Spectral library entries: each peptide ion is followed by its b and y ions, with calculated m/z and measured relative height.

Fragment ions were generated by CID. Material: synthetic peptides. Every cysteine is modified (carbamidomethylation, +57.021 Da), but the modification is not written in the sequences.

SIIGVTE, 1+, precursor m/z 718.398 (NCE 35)
201.123[1] <b2>
249.108[8] <y2>
314.207[4] <b3>
348.177[1] <y3>
371.229[19] <b4>
405.198[12] <y4>
470.297[100] <b5>
518.282[64] <y5>
571.345[49] <b6>
631.366[2] <y6>

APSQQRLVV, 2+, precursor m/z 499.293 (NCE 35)
169.097[2] <b2>
217.155[4] <y2>
334.677[3] <b6++>
384.188[4] <b4>
391.219[19] <b7++>
415.248[2] <y7++>
440.754[100] <b8++>
463.775[30] <y8++>
486.340[4] <y4>
512.246[1] <b5>
614.398[7] <y5>
668.347[4] <b6>
742.457[3] <y6>
781.432[11] <b7>
829.489[11] <y7>
880.500[4] <b8>

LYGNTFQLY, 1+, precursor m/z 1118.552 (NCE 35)
423.224[5] <y3>
448.219[2] <b4>
549.267[5] <b5>
570.292[5] <y4>
671.340[5] <y5>
696.335[12] <b6>
785.383[2] <y6>
824.394[44] <b7>
842.404[15] <y7>
937.478[100] <b8>
1005.468[5] <y8>

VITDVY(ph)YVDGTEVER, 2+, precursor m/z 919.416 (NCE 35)
304.162[8] <y2>
314.207[5] <b3>
403.230[12] <y3>
429.234[12] <b4>
452.722[3] <y8++>
528.303[18] <b5>
532.273[27] <y4>
534.254[1] <y9++>
633.320[15] <y5>
655.769[4] <y10++>
690.342[68] <y6>
705.303[9] <y11++>
762.816[9] <y12++>
771.332[35] <b6>
805.369[100] <y7>
813.340[60] <y13++>
869.882[72] <y14++>
904.437[46] <y8>
934.396[16] <b7>
1033.464[40] <b8>
1067.500[65] <y9>
1148.491[41] <b9>
1205.513[6] <b10>
1306.560[15] <b11>
1310.530[95] <y10>
1409.599[22] <y11>
1435.603[10] <b12>
1524.625[19] <y12>
1534.671[12] <b13>
1625.673[10] <y13>
1663.714[10] <b14>

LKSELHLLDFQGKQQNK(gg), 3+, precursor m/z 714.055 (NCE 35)
242.186[13] <b2>
252.132[1] <y3++>
261.156[22] <y1>
286.176[3] <b5++>
316.162[6] <y4++>
329.218[5] <b3>
354.706[7] <b6++>
375.199[12] <y2>
380.209[7] <y5++>
408.720[6] <y6++>
411.248[9] <b7++>
458.261[17] <b4>
467.790[9] <b8++>
472.749[17] <y7++>
503.257[13] <y3>
525.303[39] <b9++>
546.283[47] <y8++>
571.345[12] <b5>
598.837[27] <b10++>
603.797[57] <y9++>
631.316[21] <y4>
660.339[46] <y10++>
662.867[57] <b11++>
691.377[49] <b12++>
708.404[6] <b6>
716.881[1] <y11++>
755.425[13] <b13++>
759.411[20] <y5>
785.410[49] <y12++>
816.432[55] <y6>
819.454[32] <b14++>
821.488[21] <b7>
841.952[34] <y13++>
883.483[22] <b15++>
906.474[16] <y14++>
934.572[22] <b8>
940.505[85] <b16++>
944.491[13] <y7>
949.990[100] <y15++>
1014.037[13] <y16++>
1049.599[28] <b9>
1091.559[14] <y8>
1196.667[9] <b10>
1206.586[8] <y9>
1319.670[3] <y10>
1324.726[4] <b11>

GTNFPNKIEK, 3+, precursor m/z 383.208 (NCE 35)
159.076[11] <b2>
364.719[20] <y6++>
438.253[22] <y7++>
495.274[100] <y8++>
501.256[4] <b9++>

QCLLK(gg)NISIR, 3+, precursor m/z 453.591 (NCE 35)
175.119[3] <y1>
288.203[6] <y2>
289.096[2] <b2>
301.685[3] <y5++>
375.235[100] <y3>
379.205[6] <b5++>
402.181[4] <b3>
422.754[21] <y6++>
436.226[7] <b6++>
479.296[13] <y7++>
488.319[16] <y4>
492.768[11] <b7++>
515.265[11] <b4>
535.838[3] <y8++>
536.284[4] <b8++>
602.362[23] <y5>
615.853[1] <y9++>
757.403[1] <b5>

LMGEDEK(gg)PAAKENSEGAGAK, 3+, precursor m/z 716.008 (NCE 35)
245.132[4] <b2>
302.153[2] <b3>
403.230[4] <y5>
431.196[3] <b4>
495.746[5] <y10++>
531.265[3] <y11++>
546.223[3] <b5>
566.783[2] <y12++>
615.310[28] <y13++>
619.305[1] <y7>
642.816[5] <b11++>
675.265[5] <b6>
707.338[17] <b12++>
733.348[3] <y8>
736.379[8] <y14++>
800.900[18] <y15++>
807.875[1] <b14++>
858.413[33] <y16++>
862.390[5] <y9>
872.396[2] <b15++>
917.403[6] <b7>
922.935[11] <y17++>
951.445[100] <y18++>
964.936[3] <b18++>
990.485[1] <y10>
1000.455[3] <b19++>
1016.966[16] <y19++>
1156.530[2] <b10>
1229.612[4] <y13>

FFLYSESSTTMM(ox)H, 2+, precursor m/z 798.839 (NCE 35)
295.144[29] <b2>
303.112[5] <y2>
408.228[28] <b3>
434.153[13] <y3>
470.181[23] <y8++>
513.697[1] <y9++>
535.200[22] <y4>
571.292[14] <b4>
595.229[5] <y10++>
636.248[23] <y5>
651.771[24] <y11++>
658.324[15] <b5>
723.280[42] <y6>
725.305[9] <y12++>
787.366[12] <b6>
810.312[37] <y7>
874.398[9] <b7>
939.355[33] <y8>
961.430[5] <b8>
1026.387[100] <y9>
1062.478[6] <b9>
1163.526[5] <b10>
1189.450[63] <y10>
1294.566[1] <b11>
1302.534[24] <y11>
1441.601[28] <b12>

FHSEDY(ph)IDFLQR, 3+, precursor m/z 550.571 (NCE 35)
175.119[17] <y1>
208.634[4] <y3++>
282.169[24] <y4++>
285.135[4] <b2>
303.178[57] <y2>
308.622[2] <b5++>
339.682[19] <y5++>
372.167[3] <b3>
396.224[12] <y6++>
416.262[80] <y3>
430.137[16] <b6++>
486.679[66] <b7++>
501.209[14] <b4>
517.739[21] <y7++>
544.192[72] <b8++>
563.330[73] <y4>
575.252[5] <y8++>
616.236[9] <b5>
617.726[100] <b9++>
639.774[3] <y9++>
674.268[82] <b10++>
678.357[100] <y5>
683.290[4] <y10++>
738.298[44] <b11++>
751.819[12] <y11++>
791.441[4] <y6>
859.266[90] <b6>
972.350[29] <b7>
1087.377[25] <b8>
1234.445[6] <b9>

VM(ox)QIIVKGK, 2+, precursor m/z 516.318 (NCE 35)
147.113[1] <y1>
204.134[4] <y2>
216.152[1] <y4++>
247.111[5] <b2>
329.237[2] <y6++>
332.229[6] <y3>
375.170[7] <b3>
393.266[3] <y7++>
443.265[4] <b8++>
466.784[14] <y8++>
488.254[100] <b4>
544.382[12] <y5>
601.338[6] <b5>
657.466[11] <y6>
700.406[8] <b6>
785.524[26] <y7>
885.523[5] <b8>

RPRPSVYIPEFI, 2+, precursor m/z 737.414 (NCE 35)
254.161[10] <b2>
279.170[9] <y2>
347.211[1] <b6++>
410.262[5] <b3>
428.743[18] <b7++>
485.285[26] <b8++>
505.266[29] <y4>
507.315[1] <b4>
533.811[7] <b9++>
598.333[100] <b10++>
618.350[4] <y5>
659.364[2] <y11++>
671.867[32] <b11++>
693.415[21] <b6>
856.479[5] <b7>
969.563[34] <b8>
1064.566[2] <y9>
1195.658[2] <b10>
1220.667[15] <y10>
1317.720[7] <y11>

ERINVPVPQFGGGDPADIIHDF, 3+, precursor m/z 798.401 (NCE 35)
355.203[3] <b6++>
399.235[1] <b3>
404.737[3] <b7++>
418.172[14] <y3>
453.264[3] <b8++>
464.232[16] <y8++>
513.278[4] <b4>
517.293[5] <b9++>
521.746[4] <y9++>
531.256[10] <y4>
550.256[2] <y10++>
578.767[3] <y11++>
590.827[26] <b10++>
607.278[5] <y12++>
612.346[33] <b5>
619.338[16] <b11++>
644.340[14] <y5>
647.849[9] <b12++>
676.359[9] <b13++>
680.812[28] <y13++>
709.399[4] <b6>
733.873[34] <b14++>
744.841[3] <y14++>
759.367[9] <y6>
782.399[9] <b15++>
808.468[100] <b7>
817.918[3] <b16++>
830.404[3] <y7>
842.902[2] <y16++>
875.431[8] <b17++>
891.428[62] <y17++>
927.457[63] <y8>
931.973[9] <b18++>
940.963[3] <y18++>
988.515[26] <b19++>
997.984[4] <y19++>
1033.579[14] <b9>
1042.484[9] <y9>
1054.526[4] <y20++>
1057.045[8] <b20++>
1099.505[10] <y10>
1114.558[7] <b21++>
1132.577[1] <y21++>
1156.527[14] <y11>
1180.647[4] <b10>
1213.548[25] <y12>
1237.669[2] <b11>
1360.617[11] <y13>
1466.739[5] <b14>
1585.728[4] <y15>

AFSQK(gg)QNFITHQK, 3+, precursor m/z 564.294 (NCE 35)
219.113[4] <b2>
275.171[2] <y2>
387.219[6] <y6++>
412.230[2] <y3>
434.203[2] <b4>
444.240[3] <y7++>
459.725[2] <b7++>
508.270[2] <y8++>
513.278[9] <y4>
533.259[4] <b8++>
626.362[9] <y5>
629.339[6] <y9++>
676.341[2] <b5>
693.368[7] <y10++>
708.855[3] <b11++>
736.884[100] <y11++>
772.884[2] <b12++>
773.430[4] <y6>
810.418[4] <y12++>
887.473[1] <y7>
918.443[2] <b7>